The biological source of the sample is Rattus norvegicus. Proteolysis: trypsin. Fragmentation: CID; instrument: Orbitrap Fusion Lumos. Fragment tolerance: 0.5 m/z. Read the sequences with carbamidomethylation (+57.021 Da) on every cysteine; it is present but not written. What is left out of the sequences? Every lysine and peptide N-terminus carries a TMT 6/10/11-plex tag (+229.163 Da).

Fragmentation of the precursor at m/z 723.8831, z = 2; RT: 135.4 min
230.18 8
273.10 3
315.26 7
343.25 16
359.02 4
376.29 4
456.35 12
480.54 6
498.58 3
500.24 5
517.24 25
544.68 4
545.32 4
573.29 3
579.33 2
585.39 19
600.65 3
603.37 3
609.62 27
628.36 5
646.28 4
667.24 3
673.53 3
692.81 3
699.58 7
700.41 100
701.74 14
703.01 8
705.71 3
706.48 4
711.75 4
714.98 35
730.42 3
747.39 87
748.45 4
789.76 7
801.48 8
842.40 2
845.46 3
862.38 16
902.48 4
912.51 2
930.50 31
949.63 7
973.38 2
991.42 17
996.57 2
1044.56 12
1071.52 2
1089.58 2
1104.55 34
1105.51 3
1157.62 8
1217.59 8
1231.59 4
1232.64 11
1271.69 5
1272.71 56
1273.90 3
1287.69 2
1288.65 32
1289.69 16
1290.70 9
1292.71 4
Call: LLEDTENLDR (confidence 99%)
PTMs: only the fixed ones; Molecular formula: C58[13C]4H104N15[15N]O23; Monoisotopic mass: 1445.7565 Da; Error: -3.3 ppm; Bonds covered: 9 of 9; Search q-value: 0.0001; Species: Rattus norvegicus; Precursor neutral mass: 1445.752 Da; Peptide ends: one end was not made by the enzyme; Order not shown by the fragments: none
Matched peaks:
m/z 700.41: b4
m/z 747.39: y6
m/z 1272.71: b9
m/z 714.98: parent-H2O++
m/z 1104.55: y9
m/z 930.50: b6
m/z 517.24: y4
m/z 585.39: b3
m/z 991.42: y8
m/z 343.25: b1
m/z 862.38: y7
m/z 1044.56: b7
m/z 456.35: b2
m/z 801.48: b5
m/z 1157.62: b8
m/z 315.26: a1
m/z 628.36: y5-H2O
m/z 500.24: y4-NH3
m/z 748.45: y6 isotope
m/z 646.28: y5
m/z 902.48: a6
m/z 273.10: y2-NH3
m/z 1105.51: y9 isotope
m/z 1273.90: b9 isotope
m/z 730.42: y6-NH3
m/z 845.46: y7-NH3
m/z 973.38: y8-H2O
m/z 912.51: b6-H2O